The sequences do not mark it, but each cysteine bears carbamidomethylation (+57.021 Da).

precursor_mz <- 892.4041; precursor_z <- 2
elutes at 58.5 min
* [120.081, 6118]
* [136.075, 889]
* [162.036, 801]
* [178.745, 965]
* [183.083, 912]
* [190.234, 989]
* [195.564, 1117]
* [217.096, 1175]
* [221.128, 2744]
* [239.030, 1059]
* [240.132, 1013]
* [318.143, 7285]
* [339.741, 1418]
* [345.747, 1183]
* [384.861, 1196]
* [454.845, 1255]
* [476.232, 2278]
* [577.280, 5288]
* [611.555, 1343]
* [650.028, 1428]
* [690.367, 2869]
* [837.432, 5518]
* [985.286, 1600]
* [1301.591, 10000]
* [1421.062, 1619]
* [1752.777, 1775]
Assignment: FSTFN[Deamidated]DYAFLTAEEK 0.90
Intensity explained: 65% | Bond coverage: 5 of 14 | Protein match: RING finger and SPRY domain-containing protein 1 (RSPRY1, Q96DX4) | Organism: Homo sapiens | Precursor neutral mass: 1782.794 Da | Residues the ladder does not order: F1-F4, N5-A8, A12-K15
Marked peaks:
* [120.081, 6118] imm(F)
* [136.075, 889] imm(Y)
* [162.036, 801] ?
* [178.745, 965] ?
* [183.083, 912] ?
* [190.234, 989] ?
* [195.564, 1117] ?
* [217.096, 1175] b2-H2O
* [221.128, 2744] ?
* [239.030, 1059] ?
* [240.132, 1013] ?
* [318.143, 7285] b3-H2O
* [339.741, 1418] ?
* [345.747, 1183] ?
* [384.861, 1196] ?
* [454.845, 1255] ?
* [476.232, 2278] y4
* [577.280, 5288] y5
* [611.555, 1343] ?
* [650.028, 1428] ?
* [690.367, 2869] y6
* [837.432, 5518] y7
* [985.286, 1600] ?
* [1301.591, 10000] y11
* [1421.062, 1619] ?
* [1752.777, 1775] ?

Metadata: This one is from Homo sapiens. Proteolysis was carried out with trypsin. Frag. method: HCD.